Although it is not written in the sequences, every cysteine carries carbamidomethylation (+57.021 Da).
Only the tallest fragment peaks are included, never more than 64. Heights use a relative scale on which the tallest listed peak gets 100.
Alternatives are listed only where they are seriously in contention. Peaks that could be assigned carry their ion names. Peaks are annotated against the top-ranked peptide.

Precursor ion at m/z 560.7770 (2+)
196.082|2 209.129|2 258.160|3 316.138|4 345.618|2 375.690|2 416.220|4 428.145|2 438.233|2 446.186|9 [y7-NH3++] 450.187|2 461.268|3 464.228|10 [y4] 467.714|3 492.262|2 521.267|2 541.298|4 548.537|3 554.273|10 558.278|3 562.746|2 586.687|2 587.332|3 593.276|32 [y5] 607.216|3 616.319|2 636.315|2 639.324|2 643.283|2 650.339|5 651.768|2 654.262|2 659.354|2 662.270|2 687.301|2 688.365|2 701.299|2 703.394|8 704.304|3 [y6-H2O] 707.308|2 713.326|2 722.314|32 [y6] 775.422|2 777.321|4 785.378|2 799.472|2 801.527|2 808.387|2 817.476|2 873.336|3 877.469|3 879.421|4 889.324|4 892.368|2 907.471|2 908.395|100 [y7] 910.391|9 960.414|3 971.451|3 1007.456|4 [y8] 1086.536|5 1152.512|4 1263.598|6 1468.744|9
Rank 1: LVWEEAMSR [very high, 99%]
Modified residues: none | Monoisotopic mass: 1119.5383 Da | Precursor error: +1.0 ppm | Matched intensity: 52% | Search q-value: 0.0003 | Protein: Extracellular matrix protein 1 (ECM1, Q16610) | Protein positions: 235-243 | Precursor neutral mass: 1119.539 Da

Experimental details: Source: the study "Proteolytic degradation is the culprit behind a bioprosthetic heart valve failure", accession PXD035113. Sample from Homo sapiens. Proteins were proteolysed with trypsin. MS instrument: maXis.